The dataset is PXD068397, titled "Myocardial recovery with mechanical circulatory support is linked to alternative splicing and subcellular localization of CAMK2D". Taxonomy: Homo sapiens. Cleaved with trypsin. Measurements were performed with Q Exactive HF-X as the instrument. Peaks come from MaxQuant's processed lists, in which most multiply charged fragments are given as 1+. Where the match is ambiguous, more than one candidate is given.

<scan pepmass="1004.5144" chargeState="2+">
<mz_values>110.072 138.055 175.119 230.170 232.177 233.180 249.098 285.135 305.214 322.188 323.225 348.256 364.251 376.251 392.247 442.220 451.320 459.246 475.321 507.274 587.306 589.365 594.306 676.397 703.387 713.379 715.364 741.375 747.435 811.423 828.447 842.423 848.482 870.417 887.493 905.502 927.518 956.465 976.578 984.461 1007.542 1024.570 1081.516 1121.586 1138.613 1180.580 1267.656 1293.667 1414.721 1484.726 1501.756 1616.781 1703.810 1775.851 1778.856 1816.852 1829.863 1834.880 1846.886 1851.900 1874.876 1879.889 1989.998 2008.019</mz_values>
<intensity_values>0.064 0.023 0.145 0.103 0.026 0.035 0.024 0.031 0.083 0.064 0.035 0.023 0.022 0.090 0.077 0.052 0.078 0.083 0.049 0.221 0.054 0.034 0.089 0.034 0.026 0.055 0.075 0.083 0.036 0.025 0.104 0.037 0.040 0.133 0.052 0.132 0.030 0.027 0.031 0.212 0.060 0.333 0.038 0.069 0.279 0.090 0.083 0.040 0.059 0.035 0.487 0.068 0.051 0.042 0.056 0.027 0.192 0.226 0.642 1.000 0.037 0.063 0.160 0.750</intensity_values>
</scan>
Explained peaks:
mz,ion
175.12,y1 +R
322.19,y2 +F
459.25,y3 +H
587.31,y4 +Q
715.36,y5 +Q
828.45,y6 +L
927.52,y7 +V
1024.57,y8 +P
1138.61,y9 +N
1267.66,y10 +E
1414.72,y11 +F
1501.76,y12 +S
1616.78,y13 +D
392.25,b1 +[TMTpro]-S
507.27,b2 +D
594.31,b3 +S
741.38,b4 +F
870.42,b5 +E
984.46,b6 +N
1081.52,b7 +P
1180.58,b8 +V
1293.67,b9 +L
442.22,y3-NH3
811.42,y6-NH3
1007.54,y8-NH3
1121.59,y9-NH3
1484.73,y12-NH3
364.25,a1
713.38,a4
842.42,a5
956.47,a6
2008.02,precursor
285.14,internal-HF
703.39,internal-PVLQQH
110.07,H immonium
305.21,cleaved tag
Interpretation: [TMTpro]-SDSFENPVLQQHFR
Conf.: firm, 99%
Mods: a TMTpro tag on the N-terminus
Mass error: +0.4 ppm
Intensity explained: 56%
Backbone bonds with an ion: 13 of 13
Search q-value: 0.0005
Source protein: X-ray repair cross-complementing protein 6 (XRCC6, P12956)
Residues: 475-488
Measured neutral mass: 2007.014 Da